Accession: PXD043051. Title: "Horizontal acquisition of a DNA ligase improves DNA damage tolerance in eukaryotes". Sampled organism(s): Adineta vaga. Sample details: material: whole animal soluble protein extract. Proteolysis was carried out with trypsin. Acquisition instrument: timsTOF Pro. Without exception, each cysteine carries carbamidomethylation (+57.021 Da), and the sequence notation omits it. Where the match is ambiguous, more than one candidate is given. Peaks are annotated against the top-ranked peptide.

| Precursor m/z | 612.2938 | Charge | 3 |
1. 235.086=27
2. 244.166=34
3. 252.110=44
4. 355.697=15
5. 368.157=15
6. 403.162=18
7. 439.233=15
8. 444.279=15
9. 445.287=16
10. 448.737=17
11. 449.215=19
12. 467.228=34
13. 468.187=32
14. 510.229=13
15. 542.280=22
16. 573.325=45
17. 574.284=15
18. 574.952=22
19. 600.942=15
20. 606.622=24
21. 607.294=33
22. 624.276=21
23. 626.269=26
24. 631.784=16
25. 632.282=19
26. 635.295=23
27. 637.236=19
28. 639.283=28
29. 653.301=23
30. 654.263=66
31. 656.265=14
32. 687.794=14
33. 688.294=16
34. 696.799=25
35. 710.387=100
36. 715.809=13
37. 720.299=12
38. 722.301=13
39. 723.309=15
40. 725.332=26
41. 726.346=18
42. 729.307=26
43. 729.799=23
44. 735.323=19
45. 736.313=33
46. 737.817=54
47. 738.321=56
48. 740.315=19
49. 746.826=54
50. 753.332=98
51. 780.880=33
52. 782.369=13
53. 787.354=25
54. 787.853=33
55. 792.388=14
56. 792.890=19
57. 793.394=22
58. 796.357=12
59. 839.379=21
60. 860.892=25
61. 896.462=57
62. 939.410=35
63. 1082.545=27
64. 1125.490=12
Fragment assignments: y2 244.166; y4 444.279; y5 573.325; y6 710.387; y6(2+) 355.697; y7 896.462; y7(2+) 448.737; y8 1082.545; y12(2+) 792.388; y13(3+) 574.284; b2 252.110; b4 468.187; b5 654.263; b6 753.332; b7 939.410; b8 1125.490; b9(2+) 631.784; b11(2+) 746.826; b12(2+) 796.357; b2-NH3 235.086; b5-NH3 637.236; b6-H2O 735.323; b6-NH3 736.313; b10-NH3(2+) 687.794; b11-H2O(2+) 737.817; b11-NH3(2+) 738.321; b12-H2O(2+) 787.354; b12-NH3(2+) 787.853; a5 626.269; p-NH3(3+) 606.622; internal HET 368.157; internal TDW 403.162; internal HETV 467.228; internal WWH 510.229; b9(2+) isotope 632.282; b10-NH3(2+) isotope 688.294; y12(2+) isotope 792.890; y12(2+) 2nd isotope 793.394
Sequence: NHTDWVWWHETVPK
Match confidence: 0.75
Runners-up: none of these (0.25)
Observed mass: 1833.860 Da